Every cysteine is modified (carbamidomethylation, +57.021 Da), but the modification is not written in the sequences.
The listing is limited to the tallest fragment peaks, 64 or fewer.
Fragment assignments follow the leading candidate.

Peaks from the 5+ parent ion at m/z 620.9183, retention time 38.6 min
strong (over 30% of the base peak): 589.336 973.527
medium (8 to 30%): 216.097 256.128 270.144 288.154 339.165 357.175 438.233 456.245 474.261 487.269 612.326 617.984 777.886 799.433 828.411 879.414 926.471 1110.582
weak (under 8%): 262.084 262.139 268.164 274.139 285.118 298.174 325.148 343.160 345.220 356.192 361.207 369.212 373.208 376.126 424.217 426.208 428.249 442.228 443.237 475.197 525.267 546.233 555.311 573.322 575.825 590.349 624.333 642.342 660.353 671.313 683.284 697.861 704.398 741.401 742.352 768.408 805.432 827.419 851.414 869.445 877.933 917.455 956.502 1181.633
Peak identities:
* 262.139 = y2+ +DK
* 361.207 = y3+ +V
* 590.349 = y5+ +TK
* 704.398 = y6+ +N
* 805.432 = y7+ +T
* 973.527 = y9+ +PA
* 487.269 = y9++
* 1110.582 = y10+ +H
* 1181.633 = y11+ +A
* 697.861 = y13++ +NV
* 777.886 = y14++ +C
* 828.411 = y15++ +T
* 877.933 = y16++ +V
* 926.471 = y17++ +P
* 617.984 = y17+++
* 288.154 = b3+ +SLS
* 474.261 = b5+ +SV
* 573.322 = b6+ +V
* 660.353 = b7+ +S
* 956.502 = y9-NH3+
* 917.455 = y17-H2O++
* 270.144 = b3-H2O+
* 357.175 = b4-H2O+
* 456.245 = b5-H2O+
* 555.311 = b6-H2O+
* 642.342 = b7-H2O+
* 741.401 = b8-H2O+
* 216.097 = int. SQ
* 256.128 = int. SSV-H2O
* 262.084 = int. TC
* 274.139 = int. SSV
* 298.174 = int. PVT
* 373.208 = int. SSVV
* 376.126 = int. TCN
* 475.197 = int. VTCN
* 671.313 = int. PVTCNV
ID: SLSSVVSVTSSSQPVTCNVAHPATNTKVDK
Est. probability: 0.99
Calculated monoisotopic mass: 3099.5506 Da
Termini: one end was not made by the enzyme

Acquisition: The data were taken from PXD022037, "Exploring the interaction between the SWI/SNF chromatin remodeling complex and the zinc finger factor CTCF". Species: Homo sapiens. Experimental condition: strain: WiT49; material: cell lysate immunoprecipitate; genotype: CTCF overexpression; treatment: anti-CTCF immunoprecipitation; lysate pretreatment: none. Digestion protease: trypsin. Data were collected with HCD fragmentation on Q Exactive HF.